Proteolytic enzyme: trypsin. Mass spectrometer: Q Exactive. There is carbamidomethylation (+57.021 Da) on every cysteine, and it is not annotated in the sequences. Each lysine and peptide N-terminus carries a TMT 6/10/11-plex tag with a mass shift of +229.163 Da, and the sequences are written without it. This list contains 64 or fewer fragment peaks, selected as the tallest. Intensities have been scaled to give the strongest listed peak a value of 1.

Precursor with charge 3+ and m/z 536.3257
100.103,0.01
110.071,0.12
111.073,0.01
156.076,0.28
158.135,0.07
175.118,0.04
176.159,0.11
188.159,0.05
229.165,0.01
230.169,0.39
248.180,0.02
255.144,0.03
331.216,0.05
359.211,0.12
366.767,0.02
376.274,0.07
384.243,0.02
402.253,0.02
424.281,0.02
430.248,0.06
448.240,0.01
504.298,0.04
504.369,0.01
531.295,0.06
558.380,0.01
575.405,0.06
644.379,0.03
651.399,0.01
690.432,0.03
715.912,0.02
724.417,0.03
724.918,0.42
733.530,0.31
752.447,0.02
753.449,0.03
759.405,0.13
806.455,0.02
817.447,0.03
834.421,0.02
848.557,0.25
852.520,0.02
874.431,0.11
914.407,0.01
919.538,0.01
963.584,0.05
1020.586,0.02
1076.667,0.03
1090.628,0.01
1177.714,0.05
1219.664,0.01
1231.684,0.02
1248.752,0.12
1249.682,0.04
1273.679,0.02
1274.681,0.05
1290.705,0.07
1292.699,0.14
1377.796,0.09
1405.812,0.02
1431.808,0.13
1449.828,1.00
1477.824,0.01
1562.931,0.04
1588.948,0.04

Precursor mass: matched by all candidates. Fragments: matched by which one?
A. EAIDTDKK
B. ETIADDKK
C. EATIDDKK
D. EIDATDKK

EATIDDKK, listed as C.

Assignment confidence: 99%
Ions assigned: y1 = 376.274; y2 = 733.530; y3 = 848.557; y4 = 963.584; y5 = 1076.667; y6 = 1177.714; y7 = 1248.752; b1 = 359.211; b2 = 430.248; b3 = 531.295; b4 = 644.379; b5 = 759.405; b6 = 874.431; b7 = 1231.684; a1 = 331.216; a2 = 402.253; whole tag = 230.169